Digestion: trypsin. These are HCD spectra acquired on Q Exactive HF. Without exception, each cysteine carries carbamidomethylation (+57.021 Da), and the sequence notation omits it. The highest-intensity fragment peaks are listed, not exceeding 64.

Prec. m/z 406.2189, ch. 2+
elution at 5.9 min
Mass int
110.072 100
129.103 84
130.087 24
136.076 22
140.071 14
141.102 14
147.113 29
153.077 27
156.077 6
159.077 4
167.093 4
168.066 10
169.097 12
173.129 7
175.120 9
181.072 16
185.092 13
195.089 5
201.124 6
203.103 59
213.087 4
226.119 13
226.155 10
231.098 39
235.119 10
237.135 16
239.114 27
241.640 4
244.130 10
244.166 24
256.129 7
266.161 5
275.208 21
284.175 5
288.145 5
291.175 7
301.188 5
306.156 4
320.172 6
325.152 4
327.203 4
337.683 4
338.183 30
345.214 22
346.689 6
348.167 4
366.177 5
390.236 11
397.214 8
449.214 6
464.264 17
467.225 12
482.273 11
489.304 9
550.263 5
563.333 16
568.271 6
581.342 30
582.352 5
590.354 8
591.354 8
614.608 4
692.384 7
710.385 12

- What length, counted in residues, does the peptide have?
  It contains 7 residues.

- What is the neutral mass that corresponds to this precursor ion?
  810.423 Da, where the mass equals 2 times (m/z − 1.00728).

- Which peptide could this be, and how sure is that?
  TEVHTPK (prob. 99%)

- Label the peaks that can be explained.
  147.113 [y1], 244.166 [y2], 345.214 [y3], 482.273 [y4], 241.640 [y4^2+], 581.342 [y5], 291.175 [y5^2+], 710.385 [y6], 231.098 [b2], 467.225 [b4], 568.271 [b5], 129.103 [y1-18], 130.087 [y1-17], 226.155 [y2-18], 327.203 [y3-18], 464.264 [y4-18], 563.333 [y5-18], 346.689 [y6-18^2+], 213.087 [b2-18], 449.214 [b4-18], 550.263 [b5-18], 203.103 [a2], 397.214 [precursor-18^2+], 237.135 [int(VH)], 239.114 [int(HT)], 320.172 [int(VHT-18)], 338.183 [int(VHT)], 348.167 [int(EVH-18)], 366.177 [int(EVH)], 110.072 [imm(H)]